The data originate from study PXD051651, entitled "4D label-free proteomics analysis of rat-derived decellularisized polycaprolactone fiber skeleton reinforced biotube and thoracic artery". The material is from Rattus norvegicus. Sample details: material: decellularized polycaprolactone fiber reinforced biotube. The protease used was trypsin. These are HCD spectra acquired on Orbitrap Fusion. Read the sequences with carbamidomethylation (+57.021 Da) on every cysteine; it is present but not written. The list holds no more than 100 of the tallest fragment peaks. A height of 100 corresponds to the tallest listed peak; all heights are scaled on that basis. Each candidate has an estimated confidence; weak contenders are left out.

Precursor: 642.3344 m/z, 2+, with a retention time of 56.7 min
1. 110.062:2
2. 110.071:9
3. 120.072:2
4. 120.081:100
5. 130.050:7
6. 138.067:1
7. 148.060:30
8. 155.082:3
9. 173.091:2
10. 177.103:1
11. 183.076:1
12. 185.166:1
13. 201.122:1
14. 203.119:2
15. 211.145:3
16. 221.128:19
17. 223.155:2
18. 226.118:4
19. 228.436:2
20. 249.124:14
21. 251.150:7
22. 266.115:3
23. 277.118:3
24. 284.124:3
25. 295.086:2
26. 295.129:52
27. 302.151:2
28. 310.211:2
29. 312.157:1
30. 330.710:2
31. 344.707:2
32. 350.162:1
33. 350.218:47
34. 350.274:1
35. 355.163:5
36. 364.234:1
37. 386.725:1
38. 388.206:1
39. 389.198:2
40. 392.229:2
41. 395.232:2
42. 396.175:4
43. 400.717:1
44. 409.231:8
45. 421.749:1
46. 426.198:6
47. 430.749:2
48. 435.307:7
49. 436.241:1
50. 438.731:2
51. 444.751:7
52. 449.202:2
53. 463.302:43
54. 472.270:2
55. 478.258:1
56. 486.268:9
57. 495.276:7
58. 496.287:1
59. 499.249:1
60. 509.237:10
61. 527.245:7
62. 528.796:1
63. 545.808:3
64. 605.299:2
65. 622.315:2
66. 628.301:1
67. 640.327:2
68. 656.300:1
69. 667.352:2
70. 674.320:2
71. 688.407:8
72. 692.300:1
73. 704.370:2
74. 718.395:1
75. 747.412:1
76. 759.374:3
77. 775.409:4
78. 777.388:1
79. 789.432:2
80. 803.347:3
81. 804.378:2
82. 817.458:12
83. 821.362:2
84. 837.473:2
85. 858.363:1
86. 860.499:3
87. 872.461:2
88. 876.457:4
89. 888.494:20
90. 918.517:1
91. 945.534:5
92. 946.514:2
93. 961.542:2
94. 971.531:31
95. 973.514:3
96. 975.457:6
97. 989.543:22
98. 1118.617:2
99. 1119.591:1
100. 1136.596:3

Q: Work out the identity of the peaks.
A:
ion	m/z
y1	148.060
y2	295.129
y3	396.175
y7	821.362
b3	350.218
b4	463.302
b6	688.407
b6^2	344.707
b7	817.458
b7^2	409.231
b8	888.494
b8^2	444.751
b9	989.543
b9^2	495.276
b10	1136.596
y1-H2O	130.050
y2-H2O	277.118
y4-H2O	449.202
y7-H2O	803.347
b7-NH3^2	400.717
b8-NH3^2	436.241
b9-H2O	971.531
b9-H2O^2	486.268
b10-NH3	1119.591
a2	185.166
a4	435.307
a8	860.499
a9	961.542
int. AT-H2O	155.082
int. AT	173.091
int. IP	211.145
int. TF-CO	221.128
int. LH-CO	223.155
int. PQ	226.118
int. TF	249.124
int. LH	251.150
int. PQE	355.163
int. LHI	364.234
int. PQEA	426.198
int. PQEAT	527.245
imm. H	110.071
imm. F	120.081

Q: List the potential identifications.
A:
1. VLHIPQEATFE (prob. 0.99)